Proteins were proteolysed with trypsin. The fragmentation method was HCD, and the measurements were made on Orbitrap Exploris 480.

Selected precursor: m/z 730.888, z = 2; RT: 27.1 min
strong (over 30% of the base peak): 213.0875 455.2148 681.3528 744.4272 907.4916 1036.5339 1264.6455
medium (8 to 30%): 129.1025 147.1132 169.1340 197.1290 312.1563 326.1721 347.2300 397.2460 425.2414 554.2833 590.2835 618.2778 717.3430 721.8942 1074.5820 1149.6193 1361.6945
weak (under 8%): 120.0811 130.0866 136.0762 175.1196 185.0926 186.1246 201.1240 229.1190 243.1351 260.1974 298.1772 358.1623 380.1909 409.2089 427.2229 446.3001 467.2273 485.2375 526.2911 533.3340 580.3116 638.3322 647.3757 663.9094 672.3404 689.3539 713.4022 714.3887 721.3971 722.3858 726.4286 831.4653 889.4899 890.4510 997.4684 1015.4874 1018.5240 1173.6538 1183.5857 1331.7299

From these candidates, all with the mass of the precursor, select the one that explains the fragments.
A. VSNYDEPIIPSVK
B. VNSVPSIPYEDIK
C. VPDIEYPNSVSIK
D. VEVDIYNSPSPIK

Candidate C.

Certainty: 0.99
Fragment annotation: y(1)-H2O+ at 129.1025 | y(1)-NH3+ at 130.0866 | Imm-Y at 136.0762 | y(1)+ at 147.1132 | a(2)+ at 169.1340 | internal PD-CO at 185.0926 | b(2)+ at 197.1290 | internal SI at 201.1240 | internal PD at 213.0875 | internal DI at 229.1190 | internal IE at 243.1351 | y(2)+ at 260.1974 | b(3)+ at 312.1563 | internal PDI at 326.1721 | y(3)+ at 347.2300 | internal DIE at 358.1623 | a(4)+ at 397.2460 | b(4)+ at 425.2414 | y(4)+ at 446.3001 | internal PDIE at 455.2148 | internal PNSVS at 485.2375 | a(5)+ at 526.2911 | y(5)+ at 533.3340 | b(5)+ at 554.2833 | internal PDIEY at 618.2778 | y(6)+ at 647.3757 | y(12)++ at 681.3528 | a(6)+ at 689.3539 | b(6)+ at 717.3430 | y(7)+ at 744.4272 | y(8)+ at 907.4916 | b(9)-H2O+ at 997.4684 | y(9)-H2O+ at 1018.5240 | y(9)+ at 1036.5339 | y(10)+ at 1149.6193 | y(11)+ at 1264.6455 | y(12)+ at 1361.6945